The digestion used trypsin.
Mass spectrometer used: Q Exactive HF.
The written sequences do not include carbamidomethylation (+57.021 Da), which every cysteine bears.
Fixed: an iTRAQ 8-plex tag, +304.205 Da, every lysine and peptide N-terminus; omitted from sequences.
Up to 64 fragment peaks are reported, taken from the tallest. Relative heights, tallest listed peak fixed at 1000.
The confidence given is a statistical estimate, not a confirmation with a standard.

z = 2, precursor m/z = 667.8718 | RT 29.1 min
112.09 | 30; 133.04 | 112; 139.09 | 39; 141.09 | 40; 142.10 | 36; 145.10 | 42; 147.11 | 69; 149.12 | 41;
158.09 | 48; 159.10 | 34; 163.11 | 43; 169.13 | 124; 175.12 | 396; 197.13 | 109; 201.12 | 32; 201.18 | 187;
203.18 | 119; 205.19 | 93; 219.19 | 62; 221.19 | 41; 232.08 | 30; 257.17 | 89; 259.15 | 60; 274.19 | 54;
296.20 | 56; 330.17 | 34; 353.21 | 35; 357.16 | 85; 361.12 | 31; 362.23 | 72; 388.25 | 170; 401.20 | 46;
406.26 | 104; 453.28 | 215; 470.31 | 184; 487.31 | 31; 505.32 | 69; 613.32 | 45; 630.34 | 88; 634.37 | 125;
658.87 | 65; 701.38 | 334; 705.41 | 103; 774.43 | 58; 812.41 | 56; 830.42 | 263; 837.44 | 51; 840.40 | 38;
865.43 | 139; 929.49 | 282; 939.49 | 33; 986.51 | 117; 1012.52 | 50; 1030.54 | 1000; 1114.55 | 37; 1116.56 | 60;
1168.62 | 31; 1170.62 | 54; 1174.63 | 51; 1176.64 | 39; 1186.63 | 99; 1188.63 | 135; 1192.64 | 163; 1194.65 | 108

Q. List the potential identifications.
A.
* TVEACPVVR [almost certain]

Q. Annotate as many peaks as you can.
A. 112.09 imm. R-NH3 | 133.04 imm. C(cam) | 158.09 y_1-NH3 | 169.13 internal PV-CO | 175.12 y_1 | 197.13 internal PV | 232.08 internal AC | 274.19 y_2 | 296.20 internal PVV | 357.16 internal CPV | 361.12 internal EAC | 406.26 b_1 | 453.28 y_4-NH3 | 470.31 y_4 | 487.31 b_2-H2O | 505.32 b_2 | 613.32 y_5-NH3 | 630.34 y_5 | 634.37 b_3 | 658.87 precursor-H2O 2+ | 701.38 y_6 | 705.41 b_4 | 812.41 y_7-H2O | 830.42 y_7 | 837.44 a_5 | 865.43 b_5 | 929.49 y_8